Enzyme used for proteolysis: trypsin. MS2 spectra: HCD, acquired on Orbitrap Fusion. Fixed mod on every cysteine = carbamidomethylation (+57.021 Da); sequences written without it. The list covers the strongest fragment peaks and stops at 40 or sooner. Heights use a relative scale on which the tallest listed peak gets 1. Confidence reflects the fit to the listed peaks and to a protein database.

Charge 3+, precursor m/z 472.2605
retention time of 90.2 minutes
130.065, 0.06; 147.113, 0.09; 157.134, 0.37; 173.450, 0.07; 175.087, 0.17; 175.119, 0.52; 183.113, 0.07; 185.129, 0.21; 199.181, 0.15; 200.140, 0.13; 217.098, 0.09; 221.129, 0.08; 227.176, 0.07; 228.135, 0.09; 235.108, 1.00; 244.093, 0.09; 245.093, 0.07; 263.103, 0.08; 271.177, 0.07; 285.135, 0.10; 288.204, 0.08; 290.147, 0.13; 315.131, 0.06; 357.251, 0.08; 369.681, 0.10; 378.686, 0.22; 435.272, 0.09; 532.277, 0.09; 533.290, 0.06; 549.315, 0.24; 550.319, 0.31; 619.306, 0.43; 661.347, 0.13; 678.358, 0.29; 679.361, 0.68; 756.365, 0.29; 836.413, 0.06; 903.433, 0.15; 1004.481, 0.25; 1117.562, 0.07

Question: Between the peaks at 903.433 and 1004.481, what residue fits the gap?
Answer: That is a gap of 101.048, so it matches threonine (T) (residue mass 101.048).

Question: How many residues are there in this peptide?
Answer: Peptide length = 12 residues.

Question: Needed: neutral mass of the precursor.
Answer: Neutral mass = 3 × (m/z − 1.00728) = 1413.760 Da.

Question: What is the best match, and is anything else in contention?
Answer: LAIITFHSLEDR
Match probability: 99%

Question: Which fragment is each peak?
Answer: 175.119 y1, 290.147 y2, 532.277 y4, 619.306 y5, 756.365 y6, 378.686 y6 2+, 903.433 y7, 1004.481 y8, 1117.562 y9, 185.129 b2, 369.681 y6-H2O 2+, 157.134 a2